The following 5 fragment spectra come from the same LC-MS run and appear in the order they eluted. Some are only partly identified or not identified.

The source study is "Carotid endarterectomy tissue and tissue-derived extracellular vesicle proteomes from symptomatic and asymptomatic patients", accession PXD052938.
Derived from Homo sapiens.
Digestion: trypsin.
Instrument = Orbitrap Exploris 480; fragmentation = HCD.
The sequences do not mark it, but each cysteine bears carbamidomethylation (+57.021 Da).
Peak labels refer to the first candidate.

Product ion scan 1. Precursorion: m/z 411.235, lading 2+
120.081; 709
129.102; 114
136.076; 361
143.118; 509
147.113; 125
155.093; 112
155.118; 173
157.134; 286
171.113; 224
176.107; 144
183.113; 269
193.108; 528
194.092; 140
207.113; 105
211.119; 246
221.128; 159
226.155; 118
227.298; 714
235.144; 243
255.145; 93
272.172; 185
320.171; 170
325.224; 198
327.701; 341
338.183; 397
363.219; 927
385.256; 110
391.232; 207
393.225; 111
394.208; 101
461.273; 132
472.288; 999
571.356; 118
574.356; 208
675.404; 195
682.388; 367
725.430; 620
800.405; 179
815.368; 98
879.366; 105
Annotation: none
Possible peptides: none found

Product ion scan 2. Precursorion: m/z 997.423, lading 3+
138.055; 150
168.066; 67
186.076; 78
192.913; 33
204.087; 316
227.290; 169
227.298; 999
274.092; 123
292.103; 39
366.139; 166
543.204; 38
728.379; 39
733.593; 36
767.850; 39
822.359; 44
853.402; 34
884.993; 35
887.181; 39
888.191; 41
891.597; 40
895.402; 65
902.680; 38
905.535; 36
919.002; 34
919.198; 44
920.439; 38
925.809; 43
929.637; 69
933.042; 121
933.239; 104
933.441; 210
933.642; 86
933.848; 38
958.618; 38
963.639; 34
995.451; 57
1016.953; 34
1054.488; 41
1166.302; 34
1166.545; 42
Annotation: none
Possible peptides: not identified

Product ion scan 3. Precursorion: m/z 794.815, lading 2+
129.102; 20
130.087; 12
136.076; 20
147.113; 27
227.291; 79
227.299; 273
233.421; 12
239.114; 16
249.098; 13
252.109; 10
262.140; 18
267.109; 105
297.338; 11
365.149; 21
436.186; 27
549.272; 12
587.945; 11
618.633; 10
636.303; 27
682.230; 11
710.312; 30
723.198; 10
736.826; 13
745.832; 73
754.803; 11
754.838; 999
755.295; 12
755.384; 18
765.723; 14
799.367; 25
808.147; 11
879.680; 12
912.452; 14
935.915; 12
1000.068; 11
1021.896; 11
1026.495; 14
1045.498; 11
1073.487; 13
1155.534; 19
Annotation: none
Possible peptides: none found

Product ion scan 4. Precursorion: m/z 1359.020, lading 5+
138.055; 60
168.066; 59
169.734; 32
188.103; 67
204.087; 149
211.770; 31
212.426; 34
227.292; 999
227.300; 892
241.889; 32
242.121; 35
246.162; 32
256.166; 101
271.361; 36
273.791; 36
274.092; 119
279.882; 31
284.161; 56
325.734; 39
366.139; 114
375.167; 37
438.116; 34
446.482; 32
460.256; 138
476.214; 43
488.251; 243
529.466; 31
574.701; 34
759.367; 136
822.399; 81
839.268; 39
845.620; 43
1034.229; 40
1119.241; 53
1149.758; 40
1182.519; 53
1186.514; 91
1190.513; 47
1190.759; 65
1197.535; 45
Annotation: none
Possible peptides: none found

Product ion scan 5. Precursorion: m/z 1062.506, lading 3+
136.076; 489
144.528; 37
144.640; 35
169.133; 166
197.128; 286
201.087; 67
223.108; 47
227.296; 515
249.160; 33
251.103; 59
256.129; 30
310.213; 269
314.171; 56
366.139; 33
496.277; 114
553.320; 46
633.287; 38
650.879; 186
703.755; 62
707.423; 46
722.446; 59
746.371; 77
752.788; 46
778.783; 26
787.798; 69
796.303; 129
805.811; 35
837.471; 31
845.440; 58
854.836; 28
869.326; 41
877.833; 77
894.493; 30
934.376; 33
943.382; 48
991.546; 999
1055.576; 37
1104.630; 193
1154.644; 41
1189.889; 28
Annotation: none
Possible peptides: no confident match